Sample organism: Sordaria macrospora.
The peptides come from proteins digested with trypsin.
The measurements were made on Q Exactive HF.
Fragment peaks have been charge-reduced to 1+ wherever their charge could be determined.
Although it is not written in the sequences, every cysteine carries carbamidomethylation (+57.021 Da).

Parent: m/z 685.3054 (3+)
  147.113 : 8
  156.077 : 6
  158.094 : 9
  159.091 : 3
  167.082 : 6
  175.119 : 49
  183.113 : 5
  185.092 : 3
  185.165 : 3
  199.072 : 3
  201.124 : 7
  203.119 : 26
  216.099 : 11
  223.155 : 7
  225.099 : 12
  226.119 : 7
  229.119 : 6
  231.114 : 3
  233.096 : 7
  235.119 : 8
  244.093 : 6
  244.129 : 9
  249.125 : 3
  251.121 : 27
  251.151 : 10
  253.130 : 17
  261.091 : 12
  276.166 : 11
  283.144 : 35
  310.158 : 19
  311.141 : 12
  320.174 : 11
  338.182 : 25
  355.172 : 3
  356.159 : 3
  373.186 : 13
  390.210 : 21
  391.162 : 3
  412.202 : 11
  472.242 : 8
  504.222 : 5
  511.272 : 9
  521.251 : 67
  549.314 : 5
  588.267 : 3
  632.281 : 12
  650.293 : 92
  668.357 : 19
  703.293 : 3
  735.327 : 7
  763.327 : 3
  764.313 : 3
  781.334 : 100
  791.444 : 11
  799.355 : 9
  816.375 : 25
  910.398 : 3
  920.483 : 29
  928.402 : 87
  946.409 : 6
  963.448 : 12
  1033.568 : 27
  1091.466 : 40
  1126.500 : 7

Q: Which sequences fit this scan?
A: LDKDTNEFYFMEMNTR - confident

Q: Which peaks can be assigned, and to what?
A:
mz,ion
781.334,y6
650.293,y5
928.402,y7
521.251,y4
175.119,y1
1091.466,y8
283.144,FY-CO internal
816.375,b7
390.210,y3
373.186,y3-NH3
261.091,ME internal
311.141,FY internal
632.281,y5-H2O
963.448,b8
276.166,y2
216.099,TN internal
244.129,DK internal
158.094,y1-NH3
799.355,b7-NH3
472.242,b4
233.096,ME-CO internal
201.124,a2
1126.500,b9
946.409,b8-NH3
229.119,b2
244.093,NE internal
504.222,y4-NH3
910.398,y7-H2O
391.162,NEF internal
764.313,y6-NH3
763.327,y6-H2O

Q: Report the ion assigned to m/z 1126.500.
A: The annotation at m/z 1126.500 is b9, which stands for the first 9 residues (LDKDTNEFY), charge 1+.

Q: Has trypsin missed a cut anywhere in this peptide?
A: 1, on the C-terminal side of K3.

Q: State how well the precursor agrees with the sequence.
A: The m/z should be 685.3046 in theory, so the error is +1.1 ppm.